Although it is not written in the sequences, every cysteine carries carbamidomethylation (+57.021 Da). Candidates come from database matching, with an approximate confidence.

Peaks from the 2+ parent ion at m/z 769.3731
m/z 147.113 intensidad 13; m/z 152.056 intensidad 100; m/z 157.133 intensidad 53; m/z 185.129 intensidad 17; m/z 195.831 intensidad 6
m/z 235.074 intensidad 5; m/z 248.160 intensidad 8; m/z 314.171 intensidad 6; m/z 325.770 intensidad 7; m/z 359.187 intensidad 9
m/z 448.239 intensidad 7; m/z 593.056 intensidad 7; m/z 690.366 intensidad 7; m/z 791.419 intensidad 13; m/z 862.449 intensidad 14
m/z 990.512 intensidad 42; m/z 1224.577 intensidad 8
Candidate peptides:
1. ALESM[Oxidation]QATLEAETK | 0.99
Mods: oxidation on M5
Elemental formula: C63H108N16O26S
Calculated mass: 1536.7341 Da
Precursor error: -1.6 ppm
From protein: Myosin-3 (myo-3, P12844)
Protein positions: 1606-1619
Residues the ladder does not order: A1-L2, S4-M5, L9-E10, A11-E12
Peak annotations:
a2: 157.133
y9: 990.512
b2: 185.129
y8: 862.449
y1: 147.113
y7: 791.419
y11: 1224.577
y2: 248.160
y6: 690.366
y4: 448.239
b3: 314.171
internal-SM[Oxidation]: 235.074

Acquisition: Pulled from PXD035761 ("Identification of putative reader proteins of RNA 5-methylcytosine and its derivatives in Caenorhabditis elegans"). organism=Caenorhabditis elegans. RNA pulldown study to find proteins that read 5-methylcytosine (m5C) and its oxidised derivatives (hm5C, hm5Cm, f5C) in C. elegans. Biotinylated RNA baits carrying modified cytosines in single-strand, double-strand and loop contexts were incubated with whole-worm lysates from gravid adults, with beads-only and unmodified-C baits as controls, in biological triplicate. Recorded for this sample: material: whole worm lysate, RNA bait pulldown; time: gravid adult; medium: NGM plates with E. coli HB101. The protease here was trypsin. The spectra were recorded on Q Exactive. Charge deconvolution was applied to those fragments whose charge was readable.